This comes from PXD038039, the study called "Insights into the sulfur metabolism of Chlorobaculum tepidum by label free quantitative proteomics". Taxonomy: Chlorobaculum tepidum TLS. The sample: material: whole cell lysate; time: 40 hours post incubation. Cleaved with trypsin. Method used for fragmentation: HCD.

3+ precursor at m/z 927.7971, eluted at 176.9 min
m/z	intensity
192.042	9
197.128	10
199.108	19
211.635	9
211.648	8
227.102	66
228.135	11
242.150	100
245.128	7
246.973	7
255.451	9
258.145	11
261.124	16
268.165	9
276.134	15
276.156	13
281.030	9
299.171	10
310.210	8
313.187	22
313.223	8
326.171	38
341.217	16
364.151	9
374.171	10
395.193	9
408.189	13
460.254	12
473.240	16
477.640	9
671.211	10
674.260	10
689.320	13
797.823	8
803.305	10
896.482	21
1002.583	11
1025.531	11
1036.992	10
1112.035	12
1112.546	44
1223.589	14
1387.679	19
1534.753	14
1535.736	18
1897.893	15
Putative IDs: {"GIAVAFPEVSFEFFQSEHEGALIEK": 0.90}
Modified residues: none; Chemical formula: C130H189N29O39; Calculated monoisotopic mass: 2780.3697 Da; Mass error: -0.1 ppm; Explained intensity: 49%; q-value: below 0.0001; Source protein: 3-dehydroquinate dehydratase (aroQ, Q8KD64); Residues: 37-61
Annotated peaks:
* 242.15 = b3
* 258.15 = y2-H2O
* 276.16 = y2
* 313.22 = a4
* 326.17 = internal PEV
* 341.22 = b4
* 364.15 = internal SFE
* 374.17 = internal FPE
* 473.24 = internal FPEV
* 896.48 = y8
* 1025.53 = y9
* 1112.04 = y19²⁺
* 1112.55 = y10
* 1223.59 = y11-NH3
* 1387.68 = y12
* 1534.75 = y13
* 1897.89 = y16